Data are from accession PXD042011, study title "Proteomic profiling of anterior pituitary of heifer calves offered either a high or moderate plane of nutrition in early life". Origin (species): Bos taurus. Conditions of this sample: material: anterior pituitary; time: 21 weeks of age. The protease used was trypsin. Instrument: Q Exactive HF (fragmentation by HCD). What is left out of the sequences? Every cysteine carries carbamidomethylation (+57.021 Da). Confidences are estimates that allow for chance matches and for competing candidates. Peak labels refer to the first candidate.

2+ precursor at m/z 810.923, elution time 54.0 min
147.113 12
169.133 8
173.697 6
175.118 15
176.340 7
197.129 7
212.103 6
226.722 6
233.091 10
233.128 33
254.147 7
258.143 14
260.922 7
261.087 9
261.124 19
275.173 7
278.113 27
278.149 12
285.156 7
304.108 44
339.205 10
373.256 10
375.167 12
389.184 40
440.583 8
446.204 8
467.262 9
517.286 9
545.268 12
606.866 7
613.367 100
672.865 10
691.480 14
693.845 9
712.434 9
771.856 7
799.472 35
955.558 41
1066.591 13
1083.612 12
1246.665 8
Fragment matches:
147.113	y1
275.173	y2
613.367	y5
712.434	y6
799.472	y7
955.558	y9
1083.612	y10
1246.665	y11
278.113	b2
375.167	b3
258.143	y2-NH3
1066.591	y10-NH3
261.087	b2-NH3
169.133	int VP-CO
197.129	int VP
212.103	int NP
233.128	int PY-CO
261.124	int PY
285.156	int QGV
339.205	int PLQ
389.184	int PYQ
446.204	int PYQG
467.262	int PLQQ
545.268	int PYQGV
Top hit: YNPYQGVSVPLQQK
Match confidence: very high, 99%
Explained intensity: 71%
Backbone bonds with an ion: 9 of 13
Source protein: Secretogranin-2 (SCG2, P20616)
Protein positions: 78-91
Organism: Bos taurus
Specificity: one end was not made by the enzyme